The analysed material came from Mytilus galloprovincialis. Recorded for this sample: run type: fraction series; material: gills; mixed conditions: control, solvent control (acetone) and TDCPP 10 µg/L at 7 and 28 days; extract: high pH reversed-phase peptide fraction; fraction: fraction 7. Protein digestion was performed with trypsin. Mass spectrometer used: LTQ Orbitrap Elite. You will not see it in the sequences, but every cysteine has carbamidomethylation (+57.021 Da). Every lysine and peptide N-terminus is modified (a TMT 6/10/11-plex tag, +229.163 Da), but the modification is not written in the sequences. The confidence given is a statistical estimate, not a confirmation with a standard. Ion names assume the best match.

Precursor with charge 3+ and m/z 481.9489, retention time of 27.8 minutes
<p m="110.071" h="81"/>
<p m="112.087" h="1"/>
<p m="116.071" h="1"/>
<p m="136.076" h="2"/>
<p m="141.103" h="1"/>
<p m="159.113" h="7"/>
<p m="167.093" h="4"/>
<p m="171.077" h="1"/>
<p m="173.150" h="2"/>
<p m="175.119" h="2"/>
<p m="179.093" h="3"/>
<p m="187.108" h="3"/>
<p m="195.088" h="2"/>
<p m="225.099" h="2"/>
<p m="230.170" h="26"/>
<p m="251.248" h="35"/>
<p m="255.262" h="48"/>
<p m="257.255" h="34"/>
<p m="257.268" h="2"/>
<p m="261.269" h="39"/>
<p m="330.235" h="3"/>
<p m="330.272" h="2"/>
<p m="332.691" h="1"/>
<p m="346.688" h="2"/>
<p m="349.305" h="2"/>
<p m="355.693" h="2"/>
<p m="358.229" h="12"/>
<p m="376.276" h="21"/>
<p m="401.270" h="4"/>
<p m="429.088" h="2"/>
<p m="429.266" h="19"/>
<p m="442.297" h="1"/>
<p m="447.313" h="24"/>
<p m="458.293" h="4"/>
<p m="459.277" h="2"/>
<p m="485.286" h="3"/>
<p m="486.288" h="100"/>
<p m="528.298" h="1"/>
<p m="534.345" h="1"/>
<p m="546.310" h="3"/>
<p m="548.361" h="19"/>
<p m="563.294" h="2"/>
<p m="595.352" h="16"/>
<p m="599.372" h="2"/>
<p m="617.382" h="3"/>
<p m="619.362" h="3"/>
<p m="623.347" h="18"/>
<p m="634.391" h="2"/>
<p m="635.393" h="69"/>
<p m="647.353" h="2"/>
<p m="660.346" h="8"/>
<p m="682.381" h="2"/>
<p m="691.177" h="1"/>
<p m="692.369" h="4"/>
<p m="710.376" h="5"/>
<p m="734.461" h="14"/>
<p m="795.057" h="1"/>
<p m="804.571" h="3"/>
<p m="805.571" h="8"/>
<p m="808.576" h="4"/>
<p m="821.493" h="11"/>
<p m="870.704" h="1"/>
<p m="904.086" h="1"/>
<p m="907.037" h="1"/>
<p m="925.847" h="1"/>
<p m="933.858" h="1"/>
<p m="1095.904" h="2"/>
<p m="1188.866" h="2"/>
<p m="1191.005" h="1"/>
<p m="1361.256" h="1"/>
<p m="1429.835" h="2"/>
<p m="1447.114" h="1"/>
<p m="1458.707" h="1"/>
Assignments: b3 (486.288), immonium H (110.071), y4 (635.393), tag ion (230.170), y2 (447.313), y1 (376.276), y3 (548.361), b2 (429.266), b4 (623.347), a4 (595.352), y5 (734.461), b1 (358.229), y6 (821.493), int SV-CO (159.113), b5 (710.376), a3 (458.293), int GH-CO (167.093), a2 (401.270), b5-H2O (692.369), a1 (330.235), int SV (187.108), y4-H2O (617.382), b5-H2O 2+ (346.688), int HS (225.099), a5 (682.381), b5 2+ (355.693), int GH (195.088)
Shortlist:
1) QAGHSVSTAK (confidence 99%)
Modified residues: only the fixed ones; Chemical formula: C56[13C]8H108N16[15N]2O19; Monoisotopic mass: 1442.8247 Da; Bonds covered: 9 of 9; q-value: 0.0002; Source protein: Uncharacterized protein (MGAL_10B026612, A0A8B6GEI5); Species: Mytilus galloprovincialis